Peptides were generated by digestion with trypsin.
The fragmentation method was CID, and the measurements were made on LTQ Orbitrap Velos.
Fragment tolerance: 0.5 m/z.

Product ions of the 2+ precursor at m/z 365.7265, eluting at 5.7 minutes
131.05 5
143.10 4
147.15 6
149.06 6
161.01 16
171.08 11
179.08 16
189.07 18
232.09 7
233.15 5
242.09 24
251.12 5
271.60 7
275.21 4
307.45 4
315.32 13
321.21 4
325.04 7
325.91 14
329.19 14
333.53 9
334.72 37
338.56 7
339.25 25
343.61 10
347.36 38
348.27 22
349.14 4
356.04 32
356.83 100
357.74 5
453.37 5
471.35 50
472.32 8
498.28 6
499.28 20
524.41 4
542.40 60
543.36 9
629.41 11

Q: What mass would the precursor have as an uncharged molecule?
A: M = (m/z − 1.00728) × 2 = 729.438 Da.

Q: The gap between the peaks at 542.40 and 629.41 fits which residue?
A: A residue mass of 87.03, that of serine (S), matches the observed gap of 87.01.

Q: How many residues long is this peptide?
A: It has 7 residues.

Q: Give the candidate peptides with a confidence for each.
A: TSAPVKK, 0.99

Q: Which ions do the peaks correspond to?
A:
356.83	prec-18(2+)
542.40	y5
471.35	y4
339.25	b4-18
242.09	b3-18
189.07	b2
161.01	a2
329.19	a4
315.32	y6(2+)
171.08	b2-18
629.41	y6
543.36	y5 13C
472.32	y4 13C
232.09	a3
147.15	y1
453.37	y4-18
275.21	y2
524.41	y5-18

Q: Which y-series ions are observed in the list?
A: y1, y2, y4, y5 and y6.